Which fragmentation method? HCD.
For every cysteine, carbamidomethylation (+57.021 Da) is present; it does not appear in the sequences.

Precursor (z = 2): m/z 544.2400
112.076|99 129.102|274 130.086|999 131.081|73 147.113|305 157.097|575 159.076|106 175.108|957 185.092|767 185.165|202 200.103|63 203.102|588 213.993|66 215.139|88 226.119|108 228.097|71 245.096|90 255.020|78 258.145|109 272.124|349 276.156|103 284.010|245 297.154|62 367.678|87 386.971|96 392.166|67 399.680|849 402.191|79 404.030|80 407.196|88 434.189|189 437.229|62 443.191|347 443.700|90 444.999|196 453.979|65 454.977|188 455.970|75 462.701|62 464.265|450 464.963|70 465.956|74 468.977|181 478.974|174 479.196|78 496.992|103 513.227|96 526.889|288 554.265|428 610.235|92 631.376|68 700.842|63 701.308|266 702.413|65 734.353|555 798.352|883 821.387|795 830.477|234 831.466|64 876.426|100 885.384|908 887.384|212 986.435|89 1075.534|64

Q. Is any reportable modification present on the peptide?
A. Yes. Modification list: oxidation on M5.

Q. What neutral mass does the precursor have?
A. 1086.465 Da, from (m/z − 1.00728) × 2.

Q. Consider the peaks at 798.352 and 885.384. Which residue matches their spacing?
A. The peaks are 87.032 apart, matching serine (S) with residue mass 87.032.

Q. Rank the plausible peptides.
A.
  TTSPM[Oxidation]FMEK (0.90)

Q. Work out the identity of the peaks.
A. 130.086: y1-NH3+; 175.108: a2+; 885.384: y7+; 798.352: y6+; 399.680: y6++; 821.387: y7-CH4SO+; 185.092: b2-H2O+; 203.102: b2+; 734.353: y6-CH4SO+; 554.265: y4+; 272.124: b3-H2O+; 443.191: y7++; 147.113: y1+; 129.102: y1-H2O+; 434.189: y7-H2O++; 258.145: y2-H2O+; 276.156: y2+; 245.096: int. PM[Oxidation]; 986.435: y8+; 407.196: y3+; 367.678: y6-CH4SO++; 479.196: int. SPM[Oxidation]F; 392.166: int. PM[Oxidation]F